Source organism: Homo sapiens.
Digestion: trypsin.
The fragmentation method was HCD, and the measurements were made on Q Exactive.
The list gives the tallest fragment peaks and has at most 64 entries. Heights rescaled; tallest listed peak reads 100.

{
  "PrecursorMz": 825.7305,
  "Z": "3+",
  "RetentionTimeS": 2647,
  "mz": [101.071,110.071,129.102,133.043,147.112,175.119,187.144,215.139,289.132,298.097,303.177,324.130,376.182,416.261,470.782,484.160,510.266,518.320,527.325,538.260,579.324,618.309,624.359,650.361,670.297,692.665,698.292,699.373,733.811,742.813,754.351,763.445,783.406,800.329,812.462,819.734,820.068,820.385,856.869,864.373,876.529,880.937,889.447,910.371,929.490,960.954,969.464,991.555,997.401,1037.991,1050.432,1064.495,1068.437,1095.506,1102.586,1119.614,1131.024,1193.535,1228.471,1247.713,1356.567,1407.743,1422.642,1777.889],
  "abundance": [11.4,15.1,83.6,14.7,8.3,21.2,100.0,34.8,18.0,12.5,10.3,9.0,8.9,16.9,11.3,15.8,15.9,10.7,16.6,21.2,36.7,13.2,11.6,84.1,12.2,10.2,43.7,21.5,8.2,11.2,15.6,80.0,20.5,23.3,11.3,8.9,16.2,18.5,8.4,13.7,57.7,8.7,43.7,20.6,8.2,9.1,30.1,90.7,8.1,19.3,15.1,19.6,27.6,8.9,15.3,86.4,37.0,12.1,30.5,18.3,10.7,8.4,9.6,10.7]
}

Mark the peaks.
a2 (187.144), y8 (991.555), y9 (1119.614), y5 (650.361), y6 (763.445), y7 (876.529), b6 (698.292), y15++ (889.447), y19++ (1131.024), y4 (579.324), b2 (215.139), b11 (1228.471), y16++ (969.464), b10 (1068.437), b14++ (800.329), b5 (538.260), y1 (175.119), b8 (910.371), y13++ (783.406), y17++ (1037.991), y10 (1247.713), int C(+57.02)K (289.132), y3 (416.261), a5 (510.266), int ADHC(+57.02) (484.160), y19+++ (754.351), y9-NH3 (1102.586), b10-H2O (1050.432), H immonium (110.071), C(cam) immonium (133.043), int HC(+57.02) (298.097), a6 (670.297), y10++ (624.359), Q immonium (101.071), b13++ (742.813), y15 (1777.889), b12 (1356.567), y2 (303.177), y16-NH3++ (960.954), int ADH (324.130), y18++ (1095.506), y15-NH3++ (880.937), y11 (1407.743), b15++ (856.869), b13-H2O++ (733.811), b9 (997.401)

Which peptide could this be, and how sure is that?
TIADHC(+57.02)PDSAC(+57.02)KQDLLAYLQR (prob. 99%)